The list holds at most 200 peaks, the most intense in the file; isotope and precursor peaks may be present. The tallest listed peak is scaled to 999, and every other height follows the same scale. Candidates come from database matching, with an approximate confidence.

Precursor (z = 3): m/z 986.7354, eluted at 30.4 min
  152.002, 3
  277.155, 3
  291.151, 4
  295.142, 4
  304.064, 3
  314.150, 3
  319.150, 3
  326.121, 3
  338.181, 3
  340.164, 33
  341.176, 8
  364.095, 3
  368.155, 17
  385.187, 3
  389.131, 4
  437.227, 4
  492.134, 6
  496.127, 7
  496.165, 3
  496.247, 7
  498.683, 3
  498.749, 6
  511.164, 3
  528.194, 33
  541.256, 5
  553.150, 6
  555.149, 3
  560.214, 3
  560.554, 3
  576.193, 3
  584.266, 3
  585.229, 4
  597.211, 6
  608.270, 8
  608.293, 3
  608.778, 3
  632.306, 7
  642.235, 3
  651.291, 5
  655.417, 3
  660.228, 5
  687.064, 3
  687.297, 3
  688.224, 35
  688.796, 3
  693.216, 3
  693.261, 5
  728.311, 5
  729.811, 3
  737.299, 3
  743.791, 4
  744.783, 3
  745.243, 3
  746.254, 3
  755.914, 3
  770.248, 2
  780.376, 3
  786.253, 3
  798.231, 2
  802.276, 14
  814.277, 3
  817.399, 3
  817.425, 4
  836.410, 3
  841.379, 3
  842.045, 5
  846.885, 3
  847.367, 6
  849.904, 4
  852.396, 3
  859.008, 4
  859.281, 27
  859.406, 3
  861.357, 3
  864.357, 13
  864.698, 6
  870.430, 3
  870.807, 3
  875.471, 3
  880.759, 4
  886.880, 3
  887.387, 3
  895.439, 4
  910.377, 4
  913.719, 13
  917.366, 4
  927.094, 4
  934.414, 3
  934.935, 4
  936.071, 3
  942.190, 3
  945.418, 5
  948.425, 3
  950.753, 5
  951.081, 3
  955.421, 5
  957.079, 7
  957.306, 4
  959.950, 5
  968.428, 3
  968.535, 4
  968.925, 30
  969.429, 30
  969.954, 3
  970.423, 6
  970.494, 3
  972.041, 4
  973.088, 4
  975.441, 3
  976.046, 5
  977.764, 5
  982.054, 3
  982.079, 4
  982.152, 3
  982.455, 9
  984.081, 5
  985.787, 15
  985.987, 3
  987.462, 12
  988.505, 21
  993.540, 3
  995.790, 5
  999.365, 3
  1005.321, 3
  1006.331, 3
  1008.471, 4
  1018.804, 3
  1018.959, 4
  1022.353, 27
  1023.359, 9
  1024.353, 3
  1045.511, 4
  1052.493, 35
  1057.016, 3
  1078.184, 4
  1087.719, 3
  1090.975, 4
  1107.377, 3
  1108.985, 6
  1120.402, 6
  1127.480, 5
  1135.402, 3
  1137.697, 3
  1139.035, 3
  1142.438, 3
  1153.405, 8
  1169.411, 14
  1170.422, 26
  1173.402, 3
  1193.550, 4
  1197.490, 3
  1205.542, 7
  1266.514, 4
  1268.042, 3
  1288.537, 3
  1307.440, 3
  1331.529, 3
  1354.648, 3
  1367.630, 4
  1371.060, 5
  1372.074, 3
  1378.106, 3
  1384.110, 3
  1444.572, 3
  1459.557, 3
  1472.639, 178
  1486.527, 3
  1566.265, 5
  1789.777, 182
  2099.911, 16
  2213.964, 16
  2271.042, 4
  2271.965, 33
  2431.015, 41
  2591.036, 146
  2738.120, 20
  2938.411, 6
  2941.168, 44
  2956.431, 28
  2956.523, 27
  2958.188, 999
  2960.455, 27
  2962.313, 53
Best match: (cam)-YFC(cam)C(cam)GNYFPGYPC(cam)YGTNFHGTYR
How sure: doubtful, 35%
Runners-up: none found
Assignments: 2958.188: precursor; 1789.777: y15; 1472.639: y12; 2591.036: y21; 2431.015: y20; 688.224: b4; 1052.493: y9; 340.164: a2; 528.194: b3; 968.925: y16^2; 969.429: y16^2+i; 1022.353: b7; 859.281: b6; 2738.120: y22; 368.155: b2; 2099.911: y17; 2213.964: y18; 1169.411: b8; 1023.359: b7+i; 496.247: y4; 492.134: C(cam)C(cam)GN internal; 1127.480: y19-17^2; 660.228: a4; 728.311: y12-17^2; 745.243: b5; 780.376: y6; 1005.321: b7-17; 338.181: y2; 886.880: y15-17^2; 887.387: y15-17^2+i; 1006.331: b7-17+i

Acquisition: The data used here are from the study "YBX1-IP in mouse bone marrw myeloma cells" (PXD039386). The sample was sourced from Mus musculus. Sample conditions: material: bone marrow myeloma cells; treatment: immunoprecipitation with anti-YBX1 antibody; extract: YBX1 immunoprecipitate, in-gel trypsin digest. For digestion, trypsin was used. How were the spectra acquired? On Q Exactive HF, using CID.